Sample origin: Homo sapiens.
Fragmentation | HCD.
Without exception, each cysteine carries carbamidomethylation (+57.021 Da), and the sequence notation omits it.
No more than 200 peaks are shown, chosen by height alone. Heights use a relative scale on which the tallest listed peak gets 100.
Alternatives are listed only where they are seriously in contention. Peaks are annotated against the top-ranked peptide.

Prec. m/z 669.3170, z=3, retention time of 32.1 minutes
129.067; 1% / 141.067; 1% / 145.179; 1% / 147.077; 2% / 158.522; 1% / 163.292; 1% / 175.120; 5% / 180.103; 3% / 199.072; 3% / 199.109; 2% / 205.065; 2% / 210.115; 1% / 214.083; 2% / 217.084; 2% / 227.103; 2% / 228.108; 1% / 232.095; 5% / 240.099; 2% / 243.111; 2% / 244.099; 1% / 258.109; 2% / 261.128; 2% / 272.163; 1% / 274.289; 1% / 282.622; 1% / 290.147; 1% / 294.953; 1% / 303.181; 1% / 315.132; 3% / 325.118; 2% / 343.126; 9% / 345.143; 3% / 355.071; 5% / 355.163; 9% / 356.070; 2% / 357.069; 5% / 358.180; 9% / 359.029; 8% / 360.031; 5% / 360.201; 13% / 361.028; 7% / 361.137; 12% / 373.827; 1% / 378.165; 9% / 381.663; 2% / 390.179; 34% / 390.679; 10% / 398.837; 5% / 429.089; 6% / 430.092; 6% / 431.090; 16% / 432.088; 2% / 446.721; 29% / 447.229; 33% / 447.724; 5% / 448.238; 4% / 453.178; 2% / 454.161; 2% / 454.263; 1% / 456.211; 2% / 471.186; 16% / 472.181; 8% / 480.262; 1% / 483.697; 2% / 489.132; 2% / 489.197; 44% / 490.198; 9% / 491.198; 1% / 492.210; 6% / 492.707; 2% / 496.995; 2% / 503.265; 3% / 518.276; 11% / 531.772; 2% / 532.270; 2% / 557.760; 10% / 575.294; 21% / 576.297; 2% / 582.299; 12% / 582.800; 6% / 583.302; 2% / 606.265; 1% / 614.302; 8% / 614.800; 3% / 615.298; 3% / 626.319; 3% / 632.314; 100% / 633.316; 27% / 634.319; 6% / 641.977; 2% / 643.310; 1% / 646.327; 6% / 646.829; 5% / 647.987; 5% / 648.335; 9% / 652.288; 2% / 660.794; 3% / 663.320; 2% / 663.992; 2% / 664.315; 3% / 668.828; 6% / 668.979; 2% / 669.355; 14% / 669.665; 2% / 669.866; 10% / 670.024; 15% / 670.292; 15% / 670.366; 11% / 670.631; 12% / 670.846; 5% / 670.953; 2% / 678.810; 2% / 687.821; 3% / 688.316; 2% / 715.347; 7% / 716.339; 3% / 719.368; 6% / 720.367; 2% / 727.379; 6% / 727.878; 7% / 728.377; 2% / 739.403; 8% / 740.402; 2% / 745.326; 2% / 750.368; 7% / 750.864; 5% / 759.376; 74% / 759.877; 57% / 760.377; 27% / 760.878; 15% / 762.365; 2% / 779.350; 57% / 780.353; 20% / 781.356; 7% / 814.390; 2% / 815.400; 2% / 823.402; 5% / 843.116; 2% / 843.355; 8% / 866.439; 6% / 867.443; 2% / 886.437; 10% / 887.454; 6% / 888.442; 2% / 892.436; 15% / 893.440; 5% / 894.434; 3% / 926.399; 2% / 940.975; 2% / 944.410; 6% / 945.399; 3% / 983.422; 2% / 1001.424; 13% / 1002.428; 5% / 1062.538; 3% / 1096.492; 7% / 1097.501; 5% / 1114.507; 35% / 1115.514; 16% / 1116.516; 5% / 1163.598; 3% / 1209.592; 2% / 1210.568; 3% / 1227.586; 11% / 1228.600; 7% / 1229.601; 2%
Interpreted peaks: 175.120 = y1 +R, 303.181 = y3 +GA, 360.201 = y4 +G, 447.229 = y5 +S, 518.276 = y6 +A, 575.294 = y7 +G, 632.314 = y8 +G, 779.350 = y9 +M[+15.9949], 390.179 = y9++, 892.436 = y10 +L, 446.721 = y10++, 503.265 = y11++ +L, 1062.538 = y12 +G, 531.772 = y12++, 1163.598 = y13 +T, 582.299 = y13++, 646.327 = y14++ +Q, 759.376 = y16++ +PE, 823.402 = y17++ +Q, 232.095 = b3 +SGS, 361.137 = b4 +E, 489.197 = b5 +Q, 843.355 = b8 +PEQ, 944.410 = b9 +T, 1001.424 = b10 +G, 1114.507 = b11 +L, 1227.586 = b12 +L, 614.302 = y8-H2O, 358.180 = y9-CH4SO++, 381.663 = y9-NH3++, 727.379 = y16-CH4SO++, 750.368 = y16-H2O++, 214.083 = b3-H2O, 343.126 = b4-H2O, 471.186 = b5-H2O, 926.399 = b9-H2O, 983.422 = b10-H2O, 1096.492 = b11-H2O, 1209.592 = b12-H2O, 1210.568 = b12-NH3, 647.987 = p-CH4SO+++, 663.320 = p-H2O+++, 129.067 = int(GA), 199.072 = int(SE-H2O), 199.109 = int(PE-CO), 205.065 = int(M[+15.9949]G), 217.084 = int(SE), 227.103 = int(PE), 240.099 = int(EQ-H2O), 258.109 = int(EQ), 261.128 = int(LM[+15.9949]), 272.163 = int(TGL), 345.143 = int(SEQ), 355.163 = int(EQP), 456.211 = int(PEQT), 626.319 = int(PEQTGL), 390.679 = y9++ isotope, 490.198 = b5 isotope, 491.198 = b5 2nd isotope, 532.270 = y12++ isotope, 576.297 = y7 isotope, 582.800 = y13++ isotope, 583.302 = y13++ 2nd isotope, 633.316 = y8 isotope, 634.319 = y8 2nd isotope, 646.829 = y14++ isotope, 727.878 = y16-CH4SO++ isotope, 728.377 = y16-CH4SO++ 2nd isotope, 750.864 = y16-H2O++ isotope, 759.877 = y16++ isotope, 760.377 = y16++ 2nd isotope, 760.878 = y16++ 3rd isotope, 780.353 = y9 isotope, 781.356 = y9 2nd isotope, 893.440 = y10 isotope, 1002.428 = b10 isotope, 1097.501 = b11-H2O isotope, 1115.514 = b11 isotope, 1116.516 = b11 2nd isotope, 1228.600 = b12 isotope, 1229.601 = b12 2nd isotope
Leading candidate: SGSEQPEQTGLLM[+15.9949]GGASGGAR [high, 99%]
PTMs: oxidation on M13
Elemental formula: C79H132N26O33S
Precursor error: +6.0 ppm
Precursor neutral mass: 2004.929 Da
Stretches of unproven order: S1-S3, P6-E7, G19-A20